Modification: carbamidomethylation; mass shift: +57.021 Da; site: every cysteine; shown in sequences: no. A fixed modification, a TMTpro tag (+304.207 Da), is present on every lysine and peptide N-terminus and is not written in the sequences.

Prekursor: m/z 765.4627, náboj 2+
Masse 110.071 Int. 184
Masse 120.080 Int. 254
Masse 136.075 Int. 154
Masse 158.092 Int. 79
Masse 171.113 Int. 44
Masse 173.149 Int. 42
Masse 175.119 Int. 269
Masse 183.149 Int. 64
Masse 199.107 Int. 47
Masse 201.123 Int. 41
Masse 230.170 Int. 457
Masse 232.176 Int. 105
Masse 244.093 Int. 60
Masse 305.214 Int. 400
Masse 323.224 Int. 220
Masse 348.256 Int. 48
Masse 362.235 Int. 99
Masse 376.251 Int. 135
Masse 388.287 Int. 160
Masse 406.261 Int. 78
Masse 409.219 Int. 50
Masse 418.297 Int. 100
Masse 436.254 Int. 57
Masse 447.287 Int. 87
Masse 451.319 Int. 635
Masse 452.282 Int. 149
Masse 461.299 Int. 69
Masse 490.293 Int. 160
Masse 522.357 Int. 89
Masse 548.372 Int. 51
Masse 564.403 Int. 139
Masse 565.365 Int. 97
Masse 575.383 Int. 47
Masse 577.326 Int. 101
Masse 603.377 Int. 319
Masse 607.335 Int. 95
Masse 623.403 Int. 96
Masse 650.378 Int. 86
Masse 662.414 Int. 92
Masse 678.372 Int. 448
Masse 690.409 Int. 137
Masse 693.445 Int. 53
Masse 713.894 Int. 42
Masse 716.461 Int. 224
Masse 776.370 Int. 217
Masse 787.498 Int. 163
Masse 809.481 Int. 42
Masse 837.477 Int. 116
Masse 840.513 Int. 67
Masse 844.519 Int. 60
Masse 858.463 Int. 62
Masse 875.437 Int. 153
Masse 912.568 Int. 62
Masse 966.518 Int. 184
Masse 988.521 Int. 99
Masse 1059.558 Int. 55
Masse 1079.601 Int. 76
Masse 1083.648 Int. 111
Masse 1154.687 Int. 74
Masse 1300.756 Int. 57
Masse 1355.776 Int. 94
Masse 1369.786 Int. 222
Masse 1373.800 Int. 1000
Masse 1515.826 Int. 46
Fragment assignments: y1 at 451.319 | cleaved tag at 305.214 | imm. F at 120.080 | b7 at 966.518 | y2 at 564.403 | b5 at 690.409 | b6 at 837.477 | b4 at 577.326 | b1 at 362.235 | a5 at 662.414 | b8 at 1079.601 | y4 at 840.513 | y3 at 693.445 | a6 at 809.481
Proposed peptide: GGTGLFELK - 99%
Modified residues: only the fixed ones | Formula: C58[13C]14H118N12[15N]4O19 | Calculated monoisotopic mass: 1528.9110 Da | Intensity explained: 26% | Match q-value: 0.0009 | Neutral mass: 1528.911 Da

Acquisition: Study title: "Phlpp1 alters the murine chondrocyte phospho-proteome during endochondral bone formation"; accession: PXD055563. The sample analysed here came from Mus musculus. Conditions of this sample: material: chondrocytes; extract: total protein (unenriched); fraction: 02. The protein sample was treated with trypsin for digestion. Instrument for these spectra: Orbitrap Fusion Lumos.